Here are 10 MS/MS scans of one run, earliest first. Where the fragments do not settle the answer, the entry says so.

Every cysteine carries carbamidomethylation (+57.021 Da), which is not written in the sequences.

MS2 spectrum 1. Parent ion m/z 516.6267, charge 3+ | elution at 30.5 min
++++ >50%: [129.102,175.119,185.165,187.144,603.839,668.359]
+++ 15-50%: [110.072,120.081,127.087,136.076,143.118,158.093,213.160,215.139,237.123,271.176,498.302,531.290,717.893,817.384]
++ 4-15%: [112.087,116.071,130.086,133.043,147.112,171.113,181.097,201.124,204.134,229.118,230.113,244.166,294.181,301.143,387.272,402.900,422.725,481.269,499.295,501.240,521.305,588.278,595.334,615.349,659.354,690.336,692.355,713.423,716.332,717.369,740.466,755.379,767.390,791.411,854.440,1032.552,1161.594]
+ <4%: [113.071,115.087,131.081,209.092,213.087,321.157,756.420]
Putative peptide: IVEPVRVSHGAIDR
Est. probability: 0.98
Mods: none
Precursor error: +0.2 ppm
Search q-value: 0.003
Species: Dreissena polymorpha
Neutral mass: 1546.858 Da
Stretches of unproven order: P4-R6, S8-H9, G10-D13
Peak identities:
- 110.07: Imm-H
- 112.09: Imm-R-NH3
- 158.09: y_1-NH3
- 175.12: y_1
- 185.17: a_2
- 201.12: int. VE-CO
- 213.16: b_2
- 229.12: int. VE
- 531.29: y_5
- 603.84: y_11(2+)
- 659.35: y_12-H2O(2+)
- 717.89: y_13(2+)
- 755.38: y_7
- 854.44: y_8

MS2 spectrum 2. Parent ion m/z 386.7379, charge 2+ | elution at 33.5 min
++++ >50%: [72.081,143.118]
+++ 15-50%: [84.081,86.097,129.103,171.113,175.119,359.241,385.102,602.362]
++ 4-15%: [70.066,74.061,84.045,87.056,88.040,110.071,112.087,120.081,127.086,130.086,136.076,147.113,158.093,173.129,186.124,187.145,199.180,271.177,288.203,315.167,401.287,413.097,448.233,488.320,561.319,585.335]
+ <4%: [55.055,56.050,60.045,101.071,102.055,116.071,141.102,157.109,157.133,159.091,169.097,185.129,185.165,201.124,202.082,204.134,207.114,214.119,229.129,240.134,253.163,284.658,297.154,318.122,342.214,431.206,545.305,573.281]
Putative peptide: AVNSILR
Est. probability: 0.85
Other contenders: something unlisted, 0.15
Mods: none
Precursor error: +1.2 ppm
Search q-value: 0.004
Species: Dreissena polymorpha
Neutral mass: 771.461 Da
Stretches of unproven order: A1-V2
Peak identities:
- 60.05: Imm-S
- 72.08: Imm-V
- 86.10: Imm-L/I
- 87.06: Imm-N
- 112.09: Imm-R-NH3
- 143.12: a_2
- 157.11: y_1-H2O
- 158.09: y_1-NH3
- 171.11: b_2
- 173.13: int. SI-CO
- 175.12: y_1
- 186.12: int. VN-CO
- 201.12: int. SI
- 202.08: int. NS
- 214.12: int. VN
- 271.18: y_2-NH3
- 288.20: y_2
- 297.15: int. NSI-H2O
- 315.17: int. NSI
- 342.21: y_6-H2O(2+)
- 401.29: y_3
- 488.32: y_4
- 585.34: y_5-NH3
- 602.36: y_5

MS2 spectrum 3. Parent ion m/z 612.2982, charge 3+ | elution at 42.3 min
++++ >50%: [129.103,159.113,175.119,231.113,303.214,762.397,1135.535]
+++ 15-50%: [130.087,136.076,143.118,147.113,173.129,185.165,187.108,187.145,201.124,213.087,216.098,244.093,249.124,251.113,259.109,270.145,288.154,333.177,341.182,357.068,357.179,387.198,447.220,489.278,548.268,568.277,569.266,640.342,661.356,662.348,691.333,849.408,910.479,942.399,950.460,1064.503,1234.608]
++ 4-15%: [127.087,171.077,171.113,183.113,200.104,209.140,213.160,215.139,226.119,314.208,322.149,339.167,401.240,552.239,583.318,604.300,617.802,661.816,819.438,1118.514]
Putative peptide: EFDPDKNNITLTNGEK
Est. probability: 0.90
Mods: none
Precursor error: -0.9 ppm
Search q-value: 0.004
Species: Dreissena polymorpha
Neutral mass: 1833.873 Da
Stretches of unproven order: E1-I9, G14-E15
Peak identities:
- 129.10: y_1-H2O
- 130.09: y_1-NH3
- 147.11: y_1
- 249.12: a_2
- 259.11: b_2-H2O
- 333.18: y_3
- 341.18: int. PDK
- 447.22: y_4
- 548.27: y_5
- 569.27: int. PDKNN
- 661.36: y_6
- 762.40: y_7
- 942.40: b_8-H2O

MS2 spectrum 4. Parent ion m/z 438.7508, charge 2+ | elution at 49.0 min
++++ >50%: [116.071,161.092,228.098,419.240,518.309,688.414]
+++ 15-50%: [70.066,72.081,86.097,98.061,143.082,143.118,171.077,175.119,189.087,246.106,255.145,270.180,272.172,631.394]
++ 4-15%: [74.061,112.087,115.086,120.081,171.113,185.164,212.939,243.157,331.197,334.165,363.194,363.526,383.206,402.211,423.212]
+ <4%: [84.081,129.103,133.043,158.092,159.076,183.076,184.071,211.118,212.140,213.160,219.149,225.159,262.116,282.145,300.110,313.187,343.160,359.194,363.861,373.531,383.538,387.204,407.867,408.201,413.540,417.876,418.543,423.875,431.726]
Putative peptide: no confident match
Neutral mass: 875.487 Da

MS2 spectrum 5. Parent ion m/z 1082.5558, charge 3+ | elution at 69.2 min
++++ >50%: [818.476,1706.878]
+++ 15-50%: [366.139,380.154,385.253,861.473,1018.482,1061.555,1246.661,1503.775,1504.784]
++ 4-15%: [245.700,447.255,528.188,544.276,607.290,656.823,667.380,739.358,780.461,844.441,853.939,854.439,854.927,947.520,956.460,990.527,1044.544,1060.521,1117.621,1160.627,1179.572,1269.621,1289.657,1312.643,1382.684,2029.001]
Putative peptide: not identified
Neutral mass: 3244.646 Da

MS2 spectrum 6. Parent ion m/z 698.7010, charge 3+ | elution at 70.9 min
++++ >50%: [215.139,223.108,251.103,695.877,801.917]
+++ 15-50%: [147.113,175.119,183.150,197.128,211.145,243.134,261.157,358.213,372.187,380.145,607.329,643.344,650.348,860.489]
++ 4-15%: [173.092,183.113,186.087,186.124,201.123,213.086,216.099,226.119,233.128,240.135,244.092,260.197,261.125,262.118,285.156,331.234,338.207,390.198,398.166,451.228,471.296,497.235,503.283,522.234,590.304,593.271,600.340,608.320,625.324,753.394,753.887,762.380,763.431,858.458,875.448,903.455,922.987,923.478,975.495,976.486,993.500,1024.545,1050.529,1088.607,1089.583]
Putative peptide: no confident match
Neutral mass: 2093.081 Da

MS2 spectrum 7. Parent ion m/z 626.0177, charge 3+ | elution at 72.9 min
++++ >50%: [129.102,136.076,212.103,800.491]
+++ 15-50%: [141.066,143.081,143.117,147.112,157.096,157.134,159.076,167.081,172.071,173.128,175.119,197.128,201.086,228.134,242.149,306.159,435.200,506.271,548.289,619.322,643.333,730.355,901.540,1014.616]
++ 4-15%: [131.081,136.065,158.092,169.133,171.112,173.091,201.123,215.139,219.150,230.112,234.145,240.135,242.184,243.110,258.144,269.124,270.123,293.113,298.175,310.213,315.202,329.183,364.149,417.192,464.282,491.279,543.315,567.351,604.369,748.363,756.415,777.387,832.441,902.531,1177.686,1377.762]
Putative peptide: GTALGVAEYLTPVLKESK
Est. probability: 0.99
Mods: none
Precursor error: -2.2 ppm
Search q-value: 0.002
Species: Dreissena polymorpha
Neutral mass: 1875.031 Da
Stretches of unproven order: G1-T2, L4-V6, A7-E8, P12-V13, K15-E16
Peak identities:
- 129.10: y_1-H2O
- 131.08: a_2
- 136.08: Imm-Y
- 141.07: b_2-H2O
- 147.11: y_1
- 159.08: b_2
- 173.09: y_3-H2O(2+)
- 212.10: b_3-H2O
- 228.13: int. GVA
- 230.11: b_3
- 234.15: y_2
- 242.15: int. ALG
- 298.18: int. TPV
- 310.21: int. PVL
- 364.15: int. AEY
- 491.28: y_4
- 567.35: int. PVLKE
- 604.37: y_5
- 800.49: y_7
- 901.54: y_8
- 1014.62: y_9
- 1177.69: y_10
- 1377.76: y_12

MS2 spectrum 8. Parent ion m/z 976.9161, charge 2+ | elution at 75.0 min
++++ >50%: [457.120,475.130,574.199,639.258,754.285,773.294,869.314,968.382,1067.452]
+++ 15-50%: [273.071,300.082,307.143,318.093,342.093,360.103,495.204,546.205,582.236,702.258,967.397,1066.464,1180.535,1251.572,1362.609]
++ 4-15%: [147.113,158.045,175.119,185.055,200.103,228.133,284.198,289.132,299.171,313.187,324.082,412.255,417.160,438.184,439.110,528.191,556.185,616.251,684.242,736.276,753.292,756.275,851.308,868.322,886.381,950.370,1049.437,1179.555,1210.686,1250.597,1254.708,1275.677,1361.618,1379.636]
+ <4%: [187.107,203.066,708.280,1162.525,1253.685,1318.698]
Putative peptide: unknown
Neutral mass: 1951.818 Da

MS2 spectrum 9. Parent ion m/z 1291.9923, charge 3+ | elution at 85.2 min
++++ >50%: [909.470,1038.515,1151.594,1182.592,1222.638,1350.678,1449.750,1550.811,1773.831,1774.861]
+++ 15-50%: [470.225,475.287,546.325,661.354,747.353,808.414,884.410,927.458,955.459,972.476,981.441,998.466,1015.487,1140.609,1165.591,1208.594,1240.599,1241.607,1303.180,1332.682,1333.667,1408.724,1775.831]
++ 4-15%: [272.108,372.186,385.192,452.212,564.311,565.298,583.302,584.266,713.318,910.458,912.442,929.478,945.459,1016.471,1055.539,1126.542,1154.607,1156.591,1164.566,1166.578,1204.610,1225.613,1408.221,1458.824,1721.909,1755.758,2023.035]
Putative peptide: none found
Neutral mass: 3872.955 Da

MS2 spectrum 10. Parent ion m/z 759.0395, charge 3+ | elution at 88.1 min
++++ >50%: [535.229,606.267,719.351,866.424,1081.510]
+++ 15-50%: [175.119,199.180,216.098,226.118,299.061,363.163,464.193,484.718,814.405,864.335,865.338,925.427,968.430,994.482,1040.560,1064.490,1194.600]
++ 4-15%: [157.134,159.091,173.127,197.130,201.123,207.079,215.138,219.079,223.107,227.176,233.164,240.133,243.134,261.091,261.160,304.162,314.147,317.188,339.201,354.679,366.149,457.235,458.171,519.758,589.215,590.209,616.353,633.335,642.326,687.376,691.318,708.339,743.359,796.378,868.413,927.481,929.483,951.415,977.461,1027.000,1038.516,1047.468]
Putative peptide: unassigned
Neutral mass: 2274.097 Da

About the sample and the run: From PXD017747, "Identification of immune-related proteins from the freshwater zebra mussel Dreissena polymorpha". Taxon: Dreissena polymorpha. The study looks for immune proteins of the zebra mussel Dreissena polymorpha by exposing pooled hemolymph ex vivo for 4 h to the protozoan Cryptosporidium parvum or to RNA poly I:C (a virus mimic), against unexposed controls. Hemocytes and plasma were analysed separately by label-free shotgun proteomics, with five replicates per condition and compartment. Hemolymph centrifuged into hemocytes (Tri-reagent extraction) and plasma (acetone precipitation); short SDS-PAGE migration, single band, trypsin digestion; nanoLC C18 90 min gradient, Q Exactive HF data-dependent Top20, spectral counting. The digestion used trypsin. Which instrument? Q Exactive HF.